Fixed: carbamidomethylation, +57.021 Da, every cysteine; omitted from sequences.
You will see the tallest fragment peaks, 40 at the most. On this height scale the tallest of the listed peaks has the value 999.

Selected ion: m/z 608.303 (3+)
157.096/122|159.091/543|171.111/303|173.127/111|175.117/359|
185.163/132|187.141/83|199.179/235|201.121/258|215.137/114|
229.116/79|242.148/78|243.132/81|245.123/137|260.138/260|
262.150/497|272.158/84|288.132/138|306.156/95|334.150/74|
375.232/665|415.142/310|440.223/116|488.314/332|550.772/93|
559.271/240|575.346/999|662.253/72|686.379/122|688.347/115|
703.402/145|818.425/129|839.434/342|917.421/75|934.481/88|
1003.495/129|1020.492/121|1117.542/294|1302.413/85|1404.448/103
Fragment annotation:
575.346	y5
375.232	y3
159.091	W immonium
262.150	y2
175.117	y1
488.314	y4
415.142	int PSDD
171.111	b2
1117.542	y10
260.138	int TW-CO
201.121	int SL
559.271	y10++
703.402	y6
288.132	int TW
245.123	y2-NH3
818.425	y7
686.379	y6-NH3
1020.492	y9
440.223	b4-H2O
688.347	b6-H2O
215.137	int LT
173.127	int SL-CO
306.156	int WF-CO
272.158	b3
187.141	int LT-CO
334.150	int WF
Candidates, best first:
1. GLTWFTPSDDQSLISR | 0.99
Modified residues: none
Chemical formula: C81H123N21O27
Share of listed intensity explained: 80%
Measured neutral mass: 1821.887 Da
Residues whose order the peaks leave open: G1-L2, W4-T6, S8-D9

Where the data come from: The digestion used trypsin. Acquired on Q Exactive with HCD.